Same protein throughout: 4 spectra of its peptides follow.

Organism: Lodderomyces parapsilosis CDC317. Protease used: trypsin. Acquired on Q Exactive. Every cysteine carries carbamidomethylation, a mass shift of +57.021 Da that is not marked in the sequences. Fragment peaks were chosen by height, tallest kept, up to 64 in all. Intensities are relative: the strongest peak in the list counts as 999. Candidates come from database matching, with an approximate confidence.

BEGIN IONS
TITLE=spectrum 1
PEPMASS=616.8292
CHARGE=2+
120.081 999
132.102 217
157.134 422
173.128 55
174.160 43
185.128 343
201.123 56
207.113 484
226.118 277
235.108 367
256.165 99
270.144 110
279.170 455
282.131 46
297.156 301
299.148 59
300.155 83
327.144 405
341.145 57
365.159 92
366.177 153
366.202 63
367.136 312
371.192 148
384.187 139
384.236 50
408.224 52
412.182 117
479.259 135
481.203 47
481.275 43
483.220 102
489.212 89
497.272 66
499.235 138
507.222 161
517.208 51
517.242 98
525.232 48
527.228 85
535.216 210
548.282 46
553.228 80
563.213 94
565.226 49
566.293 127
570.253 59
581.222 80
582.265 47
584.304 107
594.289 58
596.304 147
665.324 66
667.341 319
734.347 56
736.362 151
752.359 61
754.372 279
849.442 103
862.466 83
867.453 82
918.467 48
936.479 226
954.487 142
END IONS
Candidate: ALADPQASISFL
Confidence: 0.99
Peak assignments:
120.08 → Imm-F
207.11 → SF-CO internal
279.17 → y2
157.13 → a2
235.11 → SF internal
185.13 → b2
667.34 → b7
297.16 → PQA internal
754.37 → b8
226.12 → PQ internal
936.48 → b10-H2O
132.10 → y1
736.36 → b8-H2O
371.19 → b4
596.30 → b6
954.49 → b10
384.19 → PQAS internal
412.18 → ADPQ internal
584.30 → PQASIS internal
849.44 → b9-H2O
256.17 → b3
300.16 → LAD internal
862.47 → y8
867.45 → b9
497.27 → PQASI internal
366.20 → y3
341.15 → DPQ internal
201.12 → SI internal
173.13 → SI-CO internal

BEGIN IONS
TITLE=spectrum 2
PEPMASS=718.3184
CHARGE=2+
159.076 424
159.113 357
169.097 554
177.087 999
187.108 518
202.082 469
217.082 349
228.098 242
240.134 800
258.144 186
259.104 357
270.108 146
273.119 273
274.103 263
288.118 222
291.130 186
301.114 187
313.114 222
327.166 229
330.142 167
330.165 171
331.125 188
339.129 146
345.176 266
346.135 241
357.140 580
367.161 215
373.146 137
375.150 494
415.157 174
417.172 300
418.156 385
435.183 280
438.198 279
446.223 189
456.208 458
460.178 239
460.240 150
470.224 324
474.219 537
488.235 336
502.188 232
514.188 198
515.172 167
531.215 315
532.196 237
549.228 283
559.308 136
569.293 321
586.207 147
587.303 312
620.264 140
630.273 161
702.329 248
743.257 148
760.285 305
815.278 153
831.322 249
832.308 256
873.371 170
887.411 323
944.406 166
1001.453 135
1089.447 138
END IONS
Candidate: VSASEIDNANSGNSA
Confidence: 0.99
Peak assignments:
177.09 → y2
240.13 → b3-H2O
169.10 → b2-H2O
474.22 → b5
187.11 → b2
375.15 → SASE internal
202.08 → NS internal
456.21 → b5-H2O
159.08 → y2-H2O
418.16 → y5-NH3
159.11 → a2
259.10 → NSG internal
217.08 → SE internal
887.41 → b9
569.29 → b6-H2O
531.22 → y6-H2O
587.30 → b6
417.17 → y5-H2O
549.23 → y6
435.18 → y5
273.12 → y3-H2O
345.18 → b4
274.10 → y3-NH3
832.31 → y9-NH3
831.32 → y9-H2O
702.33 → b7
346.14 → SGNS internal
532.20 → y6-NH3
327.17 → b4-H2O
288.12 → ASE internal
446.22 → a5
331.13 → y4-NH3
301.11 → DNA internal
258.14 → b3
291.13 → y3
415.16 → DNAN internal
330.17 → SEI internal
330.14 → y4-H2O
944.41 → y10-H2O
270.11 → ASE-H2O internal
620.26 → y7
373.15 → NSGN internal
559.31 → a6
1001.45 → b10

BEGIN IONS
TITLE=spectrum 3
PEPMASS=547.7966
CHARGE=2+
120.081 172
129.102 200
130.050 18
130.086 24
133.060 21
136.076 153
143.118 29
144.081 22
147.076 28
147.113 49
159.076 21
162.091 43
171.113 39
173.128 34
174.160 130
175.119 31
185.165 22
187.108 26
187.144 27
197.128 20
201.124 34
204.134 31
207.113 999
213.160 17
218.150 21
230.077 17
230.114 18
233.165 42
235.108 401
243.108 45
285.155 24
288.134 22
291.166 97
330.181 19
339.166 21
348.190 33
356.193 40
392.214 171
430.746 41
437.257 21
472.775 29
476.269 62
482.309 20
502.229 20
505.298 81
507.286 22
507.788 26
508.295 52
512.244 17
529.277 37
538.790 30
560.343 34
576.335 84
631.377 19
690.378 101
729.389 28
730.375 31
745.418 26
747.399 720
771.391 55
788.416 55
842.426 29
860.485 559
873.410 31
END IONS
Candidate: SFLGNALTSGK
Confidence: 0.99
Peak assignments:
207.11 → a2
747.40 → y8
860.49 → y9
235.11 → b2
129.10 → y1-H2O
120.08 → Imm-F
392.21 → y4
690.38 → y7
291.17 → y3
576.34 → y6
505.30 → y5
147.11 → y1
243.11 → GNA internal
430.75 → y9^2
356.19 → LGNA internal
171.11 → LG internal
348.19 → b3
204.13 → y2
730.38 → y8-NH3
538.79 → prec-H2O^2
143.12 → LG-CO internal
729.39 → y8-H2O
187.11 → y2-NH3
285.16 → LGN internal
130.09 → y1-NH3
502.23 → b5-NH3
330.18 → b3-H2O

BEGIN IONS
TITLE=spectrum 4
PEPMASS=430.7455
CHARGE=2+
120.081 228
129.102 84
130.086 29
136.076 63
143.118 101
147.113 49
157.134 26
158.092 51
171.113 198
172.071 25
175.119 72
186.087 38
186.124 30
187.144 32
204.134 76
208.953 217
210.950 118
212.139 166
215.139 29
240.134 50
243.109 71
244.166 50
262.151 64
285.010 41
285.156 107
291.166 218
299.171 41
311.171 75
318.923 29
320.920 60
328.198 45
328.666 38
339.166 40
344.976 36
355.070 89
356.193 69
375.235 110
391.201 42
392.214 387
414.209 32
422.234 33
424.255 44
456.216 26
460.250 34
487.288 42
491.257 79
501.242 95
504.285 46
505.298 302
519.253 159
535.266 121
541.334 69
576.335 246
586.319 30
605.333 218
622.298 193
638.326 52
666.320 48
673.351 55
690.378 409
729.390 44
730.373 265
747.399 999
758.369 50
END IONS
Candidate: LGNALTSGK
Confidence: 0.99
Peak assignments:
747.40 → y8
690.38 → y7
392.21 → y4
505.30 → y5
730.37 → y8-NH3
576.34 → y6
291.17 → y3
171.11 → b2
285.16 → b3
143.12 → a2
129.10 → y1-H2O
204.13 → y2
243.11 → GNA internal
356.19 → b4
673.35 → y7-NH3
158.09 → NA-CO internal
147.11 → y1
328.20 → a4
729.39 → y8-H2O
487.29 → y5-H2O
299.17 → NAL internal
339.17 → b4-NH3
186.09 → NA internal
422.23 → prec-NH3^2
187.14 → LT-CO internal
186.12 → y2-H2O
215.14 → LT internal
130.09 → y1-NH3
172.07 → GN internal

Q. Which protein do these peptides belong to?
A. Opaque-phase-specific protein OP4 (CPAR2_801850, G8BBX0, Candida parapsilosis).

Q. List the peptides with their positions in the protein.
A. ALADPQASISFL (229-240), SFLGNALTSGK (284-294), LGNALTSGK (286-294), VSASEIDNANSGNSA (295-309).

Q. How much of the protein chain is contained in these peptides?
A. Together they cover 38 out of 415 residues (9%).